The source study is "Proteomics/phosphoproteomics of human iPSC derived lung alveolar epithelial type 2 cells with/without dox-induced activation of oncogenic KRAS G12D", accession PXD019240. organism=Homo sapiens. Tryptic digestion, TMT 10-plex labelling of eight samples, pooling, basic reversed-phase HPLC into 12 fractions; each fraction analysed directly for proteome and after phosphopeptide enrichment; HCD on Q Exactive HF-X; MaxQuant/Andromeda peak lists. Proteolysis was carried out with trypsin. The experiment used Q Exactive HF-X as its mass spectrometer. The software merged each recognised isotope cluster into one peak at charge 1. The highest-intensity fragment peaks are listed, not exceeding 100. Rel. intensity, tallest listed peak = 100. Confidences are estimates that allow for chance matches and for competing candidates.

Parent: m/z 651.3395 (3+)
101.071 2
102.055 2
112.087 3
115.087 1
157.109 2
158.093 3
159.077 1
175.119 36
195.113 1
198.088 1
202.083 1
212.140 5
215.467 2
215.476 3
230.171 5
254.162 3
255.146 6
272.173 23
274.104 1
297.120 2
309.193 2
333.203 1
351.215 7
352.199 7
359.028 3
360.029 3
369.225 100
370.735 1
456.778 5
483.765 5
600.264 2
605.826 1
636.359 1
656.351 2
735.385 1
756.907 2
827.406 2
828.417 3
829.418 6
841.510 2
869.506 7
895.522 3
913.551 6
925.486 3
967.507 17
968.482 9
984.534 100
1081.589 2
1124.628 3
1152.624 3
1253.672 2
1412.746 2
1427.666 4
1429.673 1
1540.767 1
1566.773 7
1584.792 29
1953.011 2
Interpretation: RPK(tmt)EEDPATGTGDPPR
Probability: 0.99
Formula: C79[13C]4H135N24[15N]O29
Theoretical neutral mass: 1950.9962 Da
Precursor mass error: +0.2 ppm
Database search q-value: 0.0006
Source protein: Ubiquitin carboxyl-terminal hydrolase 5 (USP5, P45974)
Species: Homo sapiens
Neutral mass: 1950.997 Da
Assigned peaks: imm(E) at 102.055, imm(R-NH3) at 112.087, y1-H2O+ at 157.109, y1-NH3+ at 158.093, int TG at 159.077, y1+ at 175.119, int PP at 195.113, cleaved tag at 230.171, b2+ at 254.162, y2-NH3+ at 255.146, y2+ at 272.173, int TGD at 274.104, y3-H2O+ at 351.215, y3-NH3+ at 352.199, y3+ at 369.225, b4++ at 370.735, b6-H2O++ at 483.765, a5+ at 841.510, b5+ at 869.506, int PK(tmt)EEDP at 925.486, b6-NH3+ at 967.507, y10+ at 968.482, b6+ at 984.534, b7+ at 1081.589, a8+ at 1124.628, b8+ at 1152.624, b9+ at 1253.672, b13-NH3+ at 1566.773